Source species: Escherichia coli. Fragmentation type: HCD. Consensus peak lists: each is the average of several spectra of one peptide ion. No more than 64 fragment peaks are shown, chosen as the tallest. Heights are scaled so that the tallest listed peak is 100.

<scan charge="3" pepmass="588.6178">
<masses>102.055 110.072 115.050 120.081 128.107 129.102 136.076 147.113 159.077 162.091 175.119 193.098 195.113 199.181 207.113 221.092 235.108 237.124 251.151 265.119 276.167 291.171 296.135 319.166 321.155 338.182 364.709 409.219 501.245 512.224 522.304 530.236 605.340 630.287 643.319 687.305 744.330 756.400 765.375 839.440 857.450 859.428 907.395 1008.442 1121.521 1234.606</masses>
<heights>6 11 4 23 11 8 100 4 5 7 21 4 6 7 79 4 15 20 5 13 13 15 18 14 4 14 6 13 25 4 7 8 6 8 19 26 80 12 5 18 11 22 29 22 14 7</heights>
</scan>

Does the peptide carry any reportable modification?
No, there is none to report.

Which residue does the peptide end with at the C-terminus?
Arginine (R).

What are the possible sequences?
SFASHLLTYGGEYYR 99%

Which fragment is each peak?
175.119,y1
338.182,y2
501.245,y3
630.287,y4
687.305,y5
744.330,y6
907.395,y7
1008.442,y8
1121.521,y9
1234.606,y10
765.375,y13++
235.108,b2
530.236,b5
643.319,b6
756.400,b7
857.450,b8
321.155,y2-NH3
512.224,b5-H2O
839.440,b8-H2O
207.113,a2
115.050,int. GG
159.077,int. AS
193.098,int. YG-CO
221.092,int. YG
237.124,int. TY-CO
251.151,int. HL
265.119,int. TY
296.135,int. ASH
409.219,int. ASHL
102.055,imm. E
110.072,imm. H
120.081,imm. F
136.076,imm. Y

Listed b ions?
b2, b5, b6, b7 and b8.

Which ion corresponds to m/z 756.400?
m/z 756.400 = b7; the first 7 residues (SFASHLL), charge 1+.

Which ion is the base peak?
m/z 136.076 is labelled imm. Y, which refers to the immonium ion of tyrosine.

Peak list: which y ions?
y1, y2, y3, y4, y5, y6, y7, y8, y9, y10 and y13.